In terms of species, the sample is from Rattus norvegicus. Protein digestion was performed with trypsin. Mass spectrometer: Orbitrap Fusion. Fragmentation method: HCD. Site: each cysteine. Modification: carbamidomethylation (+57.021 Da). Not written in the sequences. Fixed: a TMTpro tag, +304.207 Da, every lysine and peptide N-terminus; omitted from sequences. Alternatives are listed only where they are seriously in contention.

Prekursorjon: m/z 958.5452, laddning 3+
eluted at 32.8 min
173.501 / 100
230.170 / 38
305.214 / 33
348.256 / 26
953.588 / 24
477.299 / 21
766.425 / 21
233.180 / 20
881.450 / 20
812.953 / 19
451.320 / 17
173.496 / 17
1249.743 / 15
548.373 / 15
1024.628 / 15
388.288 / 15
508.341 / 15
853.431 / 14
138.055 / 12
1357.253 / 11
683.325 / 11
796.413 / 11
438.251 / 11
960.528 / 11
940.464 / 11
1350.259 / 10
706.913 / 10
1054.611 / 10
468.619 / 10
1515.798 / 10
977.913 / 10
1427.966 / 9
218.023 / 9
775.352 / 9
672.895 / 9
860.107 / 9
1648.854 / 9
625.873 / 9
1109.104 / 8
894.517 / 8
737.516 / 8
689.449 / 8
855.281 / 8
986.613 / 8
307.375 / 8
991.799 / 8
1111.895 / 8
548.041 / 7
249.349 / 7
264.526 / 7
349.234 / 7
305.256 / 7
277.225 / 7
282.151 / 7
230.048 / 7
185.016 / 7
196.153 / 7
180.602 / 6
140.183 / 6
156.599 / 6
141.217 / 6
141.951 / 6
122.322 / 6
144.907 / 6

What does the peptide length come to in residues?
The peptide is 15 residues long.

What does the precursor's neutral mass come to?
By the relation M = (m/z − 1.00728) × 3, M is 2872.614 Da.

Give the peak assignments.
451.320 y1 +K, 508.341 y2 +G, 766.425 y4 +EE, 881.450 y5 +D, 706.913 y7++ +VK, 812.953 y9++ +PD, 737.516 b1 +K, 953.588 b3 +TD, 477.299 b3++, 1024.628 b4 +A, 1249.743 b6 +PQ, 1054.611 b11++, 305.214 intact tag

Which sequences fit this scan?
{"KTDAPQPDVKDEEGK": "99%"}

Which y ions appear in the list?
y1, y2, y4, y5, y7 and y9.

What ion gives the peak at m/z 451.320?
m/z 451.320: y1, the last residue (K), charge 1+.

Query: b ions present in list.
b1, b3, b4, b6 and b11.